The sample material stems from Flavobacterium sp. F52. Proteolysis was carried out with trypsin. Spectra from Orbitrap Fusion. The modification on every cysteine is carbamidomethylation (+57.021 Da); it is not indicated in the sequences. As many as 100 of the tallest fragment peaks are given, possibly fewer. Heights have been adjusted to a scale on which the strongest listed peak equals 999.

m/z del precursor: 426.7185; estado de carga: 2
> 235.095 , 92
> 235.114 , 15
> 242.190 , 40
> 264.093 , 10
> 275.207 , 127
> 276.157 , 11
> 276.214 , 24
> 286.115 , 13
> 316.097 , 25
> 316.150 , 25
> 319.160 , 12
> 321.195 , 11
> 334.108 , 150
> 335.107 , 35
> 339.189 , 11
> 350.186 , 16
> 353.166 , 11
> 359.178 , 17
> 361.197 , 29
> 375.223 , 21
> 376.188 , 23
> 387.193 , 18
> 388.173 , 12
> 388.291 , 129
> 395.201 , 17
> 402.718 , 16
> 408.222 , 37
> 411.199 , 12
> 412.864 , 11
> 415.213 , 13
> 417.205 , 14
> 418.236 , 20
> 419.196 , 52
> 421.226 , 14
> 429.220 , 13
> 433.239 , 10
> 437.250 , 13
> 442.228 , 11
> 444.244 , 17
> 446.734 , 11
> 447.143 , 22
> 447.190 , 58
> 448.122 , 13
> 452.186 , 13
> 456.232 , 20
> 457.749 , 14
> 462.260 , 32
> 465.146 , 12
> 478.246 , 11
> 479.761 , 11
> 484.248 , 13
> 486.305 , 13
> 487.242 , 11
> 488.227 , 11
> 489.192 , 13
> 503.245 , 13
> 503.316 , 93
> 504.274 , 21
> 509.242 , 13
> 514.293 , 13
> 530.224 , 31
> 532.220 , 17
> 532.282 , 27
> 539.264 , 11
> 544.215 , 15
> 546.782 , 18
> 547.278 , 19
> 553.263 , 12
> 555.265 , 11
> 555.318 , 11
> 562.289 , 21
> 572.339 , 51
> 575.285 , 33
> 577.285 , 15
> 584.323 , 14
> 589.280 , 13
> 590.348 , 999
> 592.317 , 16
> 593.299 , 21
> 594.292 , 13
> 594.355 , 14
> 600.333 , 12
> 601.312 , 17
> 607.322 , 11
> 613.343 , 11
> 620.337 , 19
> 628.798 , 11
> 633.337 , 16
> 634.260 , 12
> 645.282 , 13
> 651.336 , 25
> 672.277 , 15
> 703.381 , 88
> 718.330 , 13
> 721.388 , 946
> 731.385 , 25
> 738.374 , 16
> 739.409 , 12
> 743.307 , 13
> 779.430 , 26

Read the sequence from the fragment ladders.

Charge 2+ and m/z 426.7185 put the neutral mass of the precursor at 851.422 Da.

y series, reading in from the C-terminus, initial value water plus a proton (19.018):
y2 275.207: +256.189 = tentatively K + K
y3 388.291: +113.084 = L/I
y4 503.316: +115.025 = D
y5 590.348: +87.032 = S
y6 721.388: +131.040 = M
Beyond the last y ion, up to the whole peptide (MH+): 131.04 = M

Reading, N- to C-terminus: MMSDL{256.189} (unresolved stretches are given as masses). Leu and Ile weigh the same, so both are written L.

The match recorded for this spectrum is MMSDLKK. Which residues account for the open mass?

Gap 256.189 -> KK (256.190)
Its calculated mass is 851.424 Da, and the precursor gives 851.422.

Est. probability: 99%
Matched peaks:
* 235.095 = a(2)
* 275.207 = y(2)
* 316.097 = int MSD-H2O
* 316.150 = int SDL
* 334.108 = int MSD
* 361.197 = y(6)++
* 388.291 = y(3)
* 444.244 = int SDLK
* 447.190 = int MSDL
* 465.146 = b(4)
* 503.316 = y(4)
* 572.339 = y(5)-H2O
* 590.348 = y(5)
* 703.381 = y(6)-H2O
* 721.388 = y(6)